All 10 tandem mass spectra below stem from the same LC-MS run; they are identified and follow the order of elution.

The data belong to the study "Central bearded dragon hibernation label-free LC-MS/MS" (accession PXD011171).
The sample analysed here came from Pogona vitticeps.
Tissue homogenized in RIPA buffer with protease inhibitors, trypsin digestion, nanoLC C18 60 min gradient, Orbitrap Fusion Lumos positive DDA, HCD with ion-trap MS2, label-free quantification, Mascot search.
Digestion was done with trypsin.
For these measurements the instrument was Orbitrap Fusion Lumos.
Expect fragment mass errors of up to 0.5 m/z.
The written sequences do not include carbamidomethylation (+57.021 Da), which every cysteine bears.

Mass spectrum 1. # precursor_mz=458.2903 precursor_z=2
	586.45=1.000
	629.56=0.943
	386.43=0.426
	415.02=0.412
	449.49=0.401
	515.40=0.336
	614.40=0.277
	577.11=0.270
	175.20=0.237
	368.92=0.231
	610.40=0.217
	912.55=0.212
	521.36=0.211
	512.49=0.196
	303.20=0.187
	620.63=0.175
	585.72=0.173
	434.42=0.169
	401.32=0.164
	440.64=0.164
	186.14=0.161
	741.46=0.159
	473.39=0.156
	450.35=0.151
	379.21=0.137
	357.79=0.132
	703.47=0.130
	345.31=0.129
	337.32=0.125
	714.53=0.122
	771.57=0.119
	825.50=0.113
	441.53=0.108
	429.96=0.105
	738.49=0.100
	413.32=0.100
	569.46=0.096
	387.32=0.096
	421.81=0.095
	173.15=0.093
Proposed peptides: {"SGGKAKLVR": "99%"}
Monoisotopic mass: 914.5661 Da; Explained intensity: 45%; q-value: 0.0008; Source protein: cAMP-regulated phosphoprotein 21 isoform X1 (ARPP21, A0ABM5GQI6); Residues whose order the peaks leave open: L7-V8
Assignments:
175.20,y1
387.32,y3
515.40,y4
586.45,y5
714.53,y6
357.79,y6++
771.57,y7
386.43,y7++
415.02,y8++
401.32,b5
741.46,b8
569.46,y5-NH3
614.40,a7
449.49,parent-H2O++

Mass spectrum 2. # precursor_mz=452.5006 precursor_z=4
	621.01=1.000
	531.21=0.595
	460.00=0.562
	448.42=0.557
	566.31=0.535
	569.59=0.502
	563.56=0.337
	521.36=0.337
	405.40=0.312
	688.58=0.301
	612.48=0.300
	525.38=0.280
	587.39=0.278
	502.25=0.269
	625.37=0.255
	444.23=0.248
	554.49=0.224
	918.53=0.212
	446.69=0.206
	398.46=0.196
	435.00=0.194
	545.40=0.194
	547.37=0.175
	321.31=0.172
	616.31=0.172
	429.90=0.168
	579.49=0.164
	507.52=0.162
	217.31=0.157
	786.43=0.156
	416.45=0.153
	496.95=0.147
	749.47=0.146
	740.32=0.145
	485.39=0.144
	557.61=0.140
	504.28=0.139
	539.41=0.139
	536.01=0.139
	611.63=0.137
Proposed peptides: {"TDSKESLKPATKSLSSK": "99%"}
Monoisotopic mass: 1805.9735 Da; Explained intensity: 39%; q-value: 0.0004; Source protein: Microtubule-associated protein 1B (MAP1B, A0A6J0TBL4); Residues whose order the peaks leave open: E5-K8, P9-K12, S13-L14
Assignments:
321.31,y3
521.36,y5
918.53,y9
460.00,y9++
688.58,y13++
502.25,y14+++
531.21,y15+++
569.59,y16+++
429.90,b12+++
554.49,b16+++
504.28,y5-NH3
416.45,y12+++ or y4-H2O
448.42,parent-H2O++++

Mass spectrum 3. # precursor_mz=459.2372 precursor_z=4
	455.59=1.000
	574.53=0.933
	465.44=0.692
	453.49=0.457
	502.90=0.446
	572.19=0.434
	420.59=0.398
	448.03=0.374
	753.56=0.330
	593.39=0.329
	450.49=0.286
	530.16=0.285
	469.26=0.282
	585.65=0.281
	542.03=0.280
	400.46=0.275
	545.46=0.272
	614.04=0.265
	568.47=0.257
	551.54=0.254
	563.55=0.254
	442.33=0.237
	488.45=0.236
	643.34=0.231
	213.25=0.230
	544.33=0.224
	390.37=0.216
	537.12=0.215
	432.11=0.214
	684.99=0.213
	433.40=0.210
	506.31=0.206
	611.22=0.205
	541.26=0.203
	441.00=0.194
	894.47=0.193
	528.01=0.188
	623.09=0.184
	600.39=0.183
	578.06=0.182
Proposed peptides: {"LSKHCSQVDSVKGFGGK": "99%"}
Monoisotopic mass: 1832.9203 Da; Explained intensity: 38%; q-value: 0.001; Source protein: Src substrate cortactin isoform X1 (CTTN, A0ABM5F9F7); Residues whose order the peaks leave open: C5-V8, G13-K17
Assignments:
465.44,y5
593.39,y6
390.37,y8++
894.47,y9
448.03,y9++
684.99,y13++
753.56,y14++
502.90,y14+++
545.46,y15+++
574.53,y16+++
572.19,b10++
488.45,y10-H2O++

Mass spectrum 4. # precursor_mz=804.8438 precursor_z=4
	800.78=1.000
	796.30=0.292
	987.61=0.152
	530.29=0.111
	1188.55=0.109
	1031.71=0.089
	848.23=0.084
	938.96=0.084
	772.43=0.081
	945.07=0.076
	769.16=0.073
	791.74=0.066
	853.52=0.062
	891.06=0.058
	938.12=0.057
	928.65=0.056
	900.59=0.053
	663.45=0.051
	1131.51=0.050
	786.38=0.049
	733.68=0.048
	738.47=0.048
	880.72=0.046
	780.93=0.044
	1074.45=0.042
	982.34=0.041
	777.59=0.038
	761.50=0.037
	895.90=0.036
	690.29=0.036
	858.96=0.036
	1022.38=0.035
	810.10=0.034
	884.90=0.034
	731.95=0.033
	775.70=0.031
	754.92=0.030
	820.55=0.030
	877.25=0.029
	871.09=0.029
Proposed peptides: {"QQKEEGCGTHWDNSFSHGGSSQNQPNSGR": "99%"}
Monoisotopic mass: 3215.3460 Da; Explained intensity: 50%; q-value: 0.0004; Source protein: Zinc finger protein 638 isoform X2 (ZNF638, A0ABM5GKU6); Residues whose order the peaks leave open: Q1-H10, W11-H17, N23-Q24, P25-R29
Assignments:
530.29,y5
772.43,y7
900.59,y8
1074.45,y10
1131.51,y11
1188.55,y12
1031.71,y19++
987.61,y9 or y27+++
800.78,parent-H2O++++

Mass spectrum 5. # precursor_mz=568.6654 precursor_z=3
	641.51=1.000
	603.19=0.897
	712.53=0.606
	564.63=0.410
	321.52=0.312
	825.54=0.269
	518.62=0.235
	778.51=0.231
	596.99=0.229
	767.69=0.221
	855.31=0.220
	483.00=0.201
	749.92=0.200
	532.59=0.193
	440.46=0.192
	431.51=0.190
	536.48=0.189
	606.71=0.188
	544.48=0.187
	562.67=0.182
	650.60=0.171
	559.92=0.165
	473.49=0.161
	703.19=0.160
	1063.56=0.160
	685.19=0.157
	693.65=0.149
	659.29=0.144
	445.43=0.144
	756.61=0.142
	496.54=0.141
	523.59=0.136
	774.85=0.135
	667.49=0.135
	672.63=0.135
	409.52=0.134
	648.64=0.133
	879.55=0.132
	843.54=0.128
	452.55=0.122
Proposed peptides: {"AVEHVNKTIAPALVNK": "99%"}
Monoisotopic mass: 1702.9730 Da; Explained intensity: 49%; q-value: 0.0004; Source protein: phosphopyruvate hydratase (LOC110073260, A0A6J0SSP7); Residues whose order the peaks leave open: A1-V2, H4-V5, L13-K16
Assignments:
473.49,y4
544.48,y5
641.51,y6
321.52,y6++
712.53,y7
825.54,y8
703.19,y13++
767.69,y14++
536.48,b5
650.60,b6
778.51,b7
879.55,b8
440.46,b8++
1063.56,b10
532.59,b10++
431.51,b8-H2O++
523.59,b10-H2O++

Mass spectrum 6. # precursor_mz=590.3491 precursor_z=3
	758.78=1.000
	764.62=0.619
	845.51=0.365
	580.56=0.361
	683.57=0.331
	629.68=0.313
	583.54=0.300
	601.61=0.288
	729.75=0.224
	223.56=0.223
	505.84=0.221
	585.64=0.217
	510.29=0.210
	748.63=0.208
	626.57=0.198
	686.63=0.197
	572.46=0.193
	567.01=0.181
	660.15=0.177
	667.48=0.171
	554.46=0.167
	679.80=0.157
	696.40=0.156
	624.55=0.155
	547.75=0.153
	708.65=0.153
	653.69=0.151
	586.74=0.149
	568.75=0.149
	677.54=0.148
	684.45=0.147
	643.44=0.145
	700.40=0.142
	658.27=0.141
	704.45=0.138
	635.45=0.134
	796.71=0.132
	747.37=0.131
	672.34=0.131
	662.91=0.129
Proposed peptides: {"KIPKTDLKPFTPEVR": "99%"}
Monoisotopic mass: 1768.0247 Da; Explained intensity: 33%; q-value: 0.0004; Source protein: Microtubule-associated protein 1A isoform X1 (MAP1A, A0ABM5EWX5); Residues whose order the peaks leave open: K1-I2, P3-D6, P9-T11, P12-R15
Assignments:
845.51,y7
764.62,y13++
510.29,y13+++
683.57,b6
796.71,b7
635.45,b11++
583.54,y5-H2O
626.57,b11-H2O++
601.61,y5 or y10++
748.63,y6 or b13++
684.45,b6 iso1

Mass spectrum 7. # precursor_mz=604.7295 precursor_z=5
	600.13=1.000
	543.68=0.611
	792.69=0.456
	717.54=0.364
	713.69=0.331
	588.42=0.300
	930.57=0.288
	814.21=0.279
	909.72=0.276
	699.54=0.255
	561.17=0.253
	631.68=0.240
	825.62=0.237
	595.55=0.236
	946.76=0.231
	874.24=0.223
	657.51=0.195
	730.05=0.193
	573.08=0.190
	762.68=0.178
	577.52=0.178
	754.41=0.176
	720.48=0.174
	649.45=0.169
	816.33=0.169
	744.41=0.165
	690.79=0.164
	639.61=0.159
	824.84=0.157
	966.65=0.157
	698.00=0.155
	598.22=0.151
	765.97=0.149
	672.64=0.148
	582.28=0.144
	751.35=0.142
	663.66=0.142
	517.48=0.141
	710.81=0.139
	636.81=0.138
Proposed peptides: {"NVVKGEKVKPVFEEPPNPTNVEATLQR": "90%"}
Monoisotopic mass: 3018.6138 Da; Explained intensity: 21%; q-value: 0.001; Source protein: Tropomodulin-2 (LOC110077226, A0A6J0TB30); Residues whose order the peaks leave open: N1-E14, P15-N17, P18-T19, T24-R27
Assignments:
517.48,y4
588.42,y5
717.54,y6
816.33,y7
930.57,y8
792.69,b14++
946.76,b17++

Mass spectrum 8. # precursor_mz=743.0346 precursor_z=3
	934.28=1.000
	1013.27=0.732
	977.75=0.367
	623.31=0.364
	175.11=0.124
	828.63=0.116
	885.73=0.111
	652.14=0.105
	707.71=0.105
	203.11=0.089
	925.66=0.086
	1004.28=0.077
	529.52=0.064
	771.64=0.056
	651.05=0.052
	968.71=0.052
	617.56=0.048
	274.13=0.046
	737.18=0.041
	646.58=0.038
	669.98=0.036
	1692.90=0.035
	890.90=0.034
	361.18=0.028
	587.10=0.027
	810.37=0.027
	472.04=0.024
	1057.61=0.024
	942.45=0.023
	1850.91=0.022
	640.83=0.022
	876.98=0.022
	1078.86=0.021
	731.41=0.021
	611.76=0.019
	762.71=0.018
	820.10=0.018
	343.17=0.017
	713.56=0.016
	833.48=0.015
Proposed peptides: {"AMASPNNQLQDDRLAQALDR": "99%"}
Monoisotopic mass: 2226.0811 Da; Explained intensity: 88%; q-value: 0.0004; Source protein: ProSAAS (PCSK1N, A0A6J0VAV9); Residues whose order the peaks leave open: R13-D19
Assignments:
175.11,y1
942.45,y8
1057.61,y9
529.52,y9++
587.10,y10++
651.05,y11++
707.71,y12++
771.64,y13++
828.63,y14++
885.73,y15++
934.28,y16++
623.31,y16+++
977.75,y17++
652.14,y17+++
1013.27,y18++
1078.86,y19++
203.11,b2
274.13,b3
361.18,b4
968.71,y17-H2O++
343.17,b4-H2O
925.66,y8-NH3 or y16-NH3++
737.18,parent-H2O+++

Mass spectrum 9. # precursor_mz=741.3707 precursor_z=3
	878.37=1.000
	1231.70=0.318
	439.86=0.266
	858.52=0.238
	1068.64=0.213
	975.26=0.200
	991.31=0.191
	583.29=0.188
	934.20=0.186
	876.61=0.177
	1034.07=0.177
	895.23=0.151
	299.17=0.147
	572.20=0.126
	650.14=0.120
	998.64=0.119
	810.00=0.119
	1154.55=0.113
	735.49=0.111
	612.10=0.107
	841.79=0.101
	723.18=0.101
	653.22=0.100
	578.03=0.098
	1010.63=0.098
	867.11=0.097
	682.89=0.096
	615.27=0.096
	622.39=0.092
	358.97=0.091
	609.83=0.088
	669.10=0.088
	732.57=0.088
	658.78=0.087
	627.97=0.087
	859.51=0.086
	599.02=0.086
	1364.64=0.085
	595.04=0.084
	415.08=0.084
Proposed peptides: {"FKPGDTVIPLYIPQCGECK": "90%"}
Monoisotopic mass: 2221.0911 Da; Explained intensity: 48%; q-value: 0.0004; Source protein: S-(hydroxymethyl)glutathione dehydrogenase (LOC110083974, A0A6J0UCX9); Residues whose order the peaks leave open: F1-I8, P9-L10, P13-Q14, C15-K19
Assignments:
653.22,y5
878.37,y7
439.86,y7++
991.31,y8
1154.55,y9
578.03,y9++
1364.64,y11
682.89,y11++
858.52,b8
1068.64,b10
1231.70,b11
735.49,parent-H2O+++
859.51,b8 iso1

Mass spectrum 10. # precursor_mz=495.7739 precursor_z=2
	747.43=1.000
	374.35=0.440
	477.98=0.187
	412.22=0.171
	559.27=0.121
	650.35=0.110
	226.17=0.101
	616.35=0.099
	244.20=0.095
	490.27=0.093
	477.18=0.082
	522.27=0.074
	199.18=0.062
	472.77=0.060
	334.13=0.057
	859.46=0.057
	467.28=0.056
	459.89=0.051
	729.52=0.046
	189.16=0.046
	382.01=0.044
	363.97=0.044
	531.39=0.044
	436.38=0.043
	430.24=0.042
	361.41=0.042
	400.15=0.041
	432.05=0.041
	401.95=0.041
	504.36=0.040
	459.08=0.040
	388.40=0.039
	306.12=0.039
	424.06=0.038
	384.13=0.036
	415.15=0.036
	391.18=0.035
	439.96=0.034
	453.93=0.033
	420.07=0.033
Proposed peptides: {"SGVPKWFGL": "99%"}
Monoisotopic mass: 989.5335 Da; Explained intensity: 51%; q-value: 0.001; Source protein: Large ribosomal subunit protein uL23m (MRPL23, A0ABM5F8N5); Residues whose order the peaks leave open: S1-V3, W6-F7
Assignments:
189.16,y2
522.27,y4
650.35,y5
747.43,y6
374.35,y6++
244.20,b3
859.46,b8
226.17,b3-H2O